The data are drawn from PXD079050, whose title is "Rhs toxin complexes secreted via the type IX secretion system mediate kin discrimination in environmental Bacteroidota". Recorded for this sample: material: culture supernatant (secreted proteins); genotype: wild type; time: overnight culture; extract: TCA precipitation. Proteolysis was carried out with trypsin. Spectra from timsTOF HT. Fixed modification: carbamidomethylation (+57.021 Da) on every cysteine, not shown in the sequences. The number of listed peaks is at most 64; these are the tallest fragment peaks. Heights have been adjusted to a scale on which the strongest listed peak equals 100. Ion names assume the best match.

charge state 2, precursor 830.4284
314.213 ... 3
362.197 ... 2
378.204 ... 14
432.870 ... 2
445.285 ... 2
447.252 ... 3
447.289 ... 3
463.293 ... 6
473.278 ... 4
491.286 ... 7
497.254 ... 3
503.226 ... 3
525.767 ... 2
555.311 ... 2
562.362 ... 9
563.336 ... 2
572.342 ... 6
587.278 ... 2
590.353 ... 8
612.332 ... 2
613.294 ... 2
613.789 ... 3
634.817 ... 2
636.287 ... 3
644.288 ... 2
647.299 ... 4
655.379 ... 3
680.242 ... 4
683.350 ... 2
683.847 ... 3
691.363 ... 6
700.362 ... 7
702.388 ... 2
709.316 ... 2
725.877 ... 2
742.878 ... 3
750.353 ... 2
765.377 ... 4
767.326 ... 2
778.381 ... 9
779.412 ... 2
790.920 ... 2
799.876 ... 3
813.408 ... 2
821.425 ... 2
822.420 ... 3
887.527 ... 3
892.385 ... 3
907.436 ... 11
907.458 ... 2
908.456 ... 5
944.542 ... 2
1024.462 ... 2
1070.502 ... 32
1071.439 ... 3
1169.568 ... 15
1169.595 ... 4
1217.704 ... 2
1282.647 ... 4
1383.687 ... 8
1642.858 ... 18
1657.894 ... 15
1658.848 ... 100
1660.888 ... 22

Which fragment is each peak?
378.204 is b3; 447.289 is y4; 463.293 is a4; 473.278 is b4-H2O; 491.286 is b4; 562.362 is a5; 572.342 is b5-H2O; 590.353 is b5; 683.350 is y12-H2O^2; 683.847 is y12-NH3^2; 691.363 is y6; 765.377 is y13-NH3^2; 778.381 is y7; 821.425 is precursor-H2O^2; 907.436 is y8; 1070.502 is y9; 1169.568 is y10; 1282.647 is y11; 1383.687 is y12

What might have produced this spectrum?
LYTLVYESDEKATK
Confidence: 0.99

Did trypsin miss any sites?
1 missed, following K11.